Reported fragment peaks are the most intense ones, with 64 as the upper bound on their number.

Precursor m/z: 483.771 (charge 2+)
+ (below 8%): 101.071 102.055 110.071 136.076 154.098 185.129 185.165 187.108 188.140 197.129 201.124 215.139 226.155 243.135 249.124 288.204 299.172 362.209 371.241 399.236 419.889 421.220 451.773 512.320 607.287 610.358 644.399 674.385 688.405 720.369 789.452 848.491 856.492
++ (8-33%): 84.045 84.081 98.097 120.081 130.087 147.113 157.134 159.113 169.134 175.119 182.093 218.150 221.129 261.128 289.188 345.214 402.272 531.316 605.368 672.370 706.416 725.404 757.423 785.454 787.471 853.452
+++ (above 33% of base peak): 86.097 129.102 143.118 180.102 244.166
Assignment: LM(+15.99)TFLTPK (confidence 0.99)
PTMs: oxidation on M2
Monoisotopic mass: 965.5256 Da
Observed mass: 965.527 Da
Residues the ladder does not order: F4-L5
Peak assignments: Imm-K-NH3 at 84.08, Imm-L/I at 86.10, Imm-F at 120.08, y1-H2O at 129.10, y1-NH3 at 130.09, y1 at 147.11, b2-CH4SO at 197.13, y2-H2O at 226.16, y2 at 244.17, b2 at 261.13, y3 at 345.21, internal-TFL at 362.21, parent-CH4SO++ at 451.77, y5 at 605.37, y6-H2O at 688.41, y6 at 706.42, y7-CH4SO at 789.45, y7 at 853.45

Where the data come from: Sample species: Borreliella burgdorferi. Experimental condition: run type: fraction series; strain: B31-5A4; extract: total proteome, high pH reversed-phase fractionation; fraction: fraction 2.